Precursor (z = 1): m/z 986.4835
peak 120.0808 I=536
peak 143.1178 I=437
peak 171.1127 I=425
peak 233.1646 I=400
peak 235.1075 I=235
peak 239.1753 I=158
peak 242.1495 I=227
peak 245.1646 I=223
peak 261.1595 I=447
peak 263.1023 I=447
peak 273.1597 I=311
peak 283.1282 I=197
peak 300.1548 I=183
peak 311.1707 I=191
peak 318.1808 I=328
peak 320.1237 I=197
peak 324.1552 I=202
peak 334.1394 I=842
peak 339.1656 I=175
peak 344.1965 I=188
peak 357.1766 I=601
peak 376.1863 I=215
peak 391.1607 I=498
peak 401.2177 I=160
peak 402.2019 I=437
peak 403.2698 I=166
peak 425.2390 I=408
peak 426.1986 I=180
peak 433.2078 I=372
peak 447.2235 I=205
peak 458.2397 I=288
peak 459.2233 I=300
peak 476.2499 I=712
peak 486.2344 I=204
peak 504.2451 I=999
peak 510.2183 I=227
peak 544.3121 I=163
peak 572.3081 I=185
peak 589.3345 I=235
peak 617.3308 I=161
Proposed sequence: GIADFLSTY
Reliability: 0.99
Molecular formula: C46H67N9O15; Theoretical neutral mass: 985.4757 Da; Mass error: +0.6 ppm; Matched intensity: 49%; Bonds covered: 6 of 8; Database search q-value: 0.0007; Protein: Fibrinogen gamma chain (FGG, P02679); Position in protein: 50-58; Observed mass: 985.476 Da; Residues the ladder does not order: G1-I2, T8-Y9
Assigned peaks:
peak 120.0808 I=536 [immonium F]
peak 143.1178 I=437 [a2]
peak 171.1127 I=425 [b2]
peak 233.1646 I=400 [?]
peak 235.1075 I=235 [?]
peak 239.1753 I=158 [?]
peak 242.1495 I=227 [b3]
peak 245.1646 I=223 [?]
peak 261.1595 I=447 [?]
peak 263.1023 I=447 [?]
peak 273.1597 I=311 [?]
peak 283.1282 I=197 [y2]
peak 300.1548 I=183 [int(IAD)]
peak 311.1707 I=191 [?]
peak 318.1808 I=328 [?]
peak 320.1237 I=197 [?]
peak 324.1552 I=202 [?]
peak 334.1394 I=842 [int(ADF)]
peak 339.1656 I=175 [b4-H2O]
peak 344.1965 I=188 [?]
peak 357.1766 I=601 [b4]
peak 376.1863 I=215 [int(DFL)]
peak 391.1607 I=498 [?]
peak 401.2177 I=160 [?]
peak 402.2019 I=437 [?]
peak 403.2698 I=166 [?]
peak 425.2390 I=408 [?]
peak 426.1986 I=180 [?]
peak 433.2078 I=372 [?]
peak 447.2235 I=205 [int(IADF)]
peak 458.2397 I=288 [?]
peak 459.2233 I=300 [?]
peak 476.2499 I=712 [a5]
peak 486.2344 I=204 [b5-H2O]
peak 504.2451 I=999 [b5]
peak 510.2183 I=227 [?]
peak 544.3121 I=163 [?]
peak 572.3081 I=185 [?]
peak 589.3345 I=235 [a6]
peak 617.3308 I=161 [b6]

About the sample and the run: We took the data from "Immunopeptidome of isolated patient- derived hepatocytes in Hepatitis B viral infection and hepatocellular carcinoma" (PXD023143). Species of origin: Homo sapiens. Recorded for this sample: extract: HLA-I bound peptides (immunoprecipitation). The spectra come from peptides that were not subjected to protease digestion. Peptides were fragmented with HCD and the spectra were recorded on Orbitrap Fusion Lumos.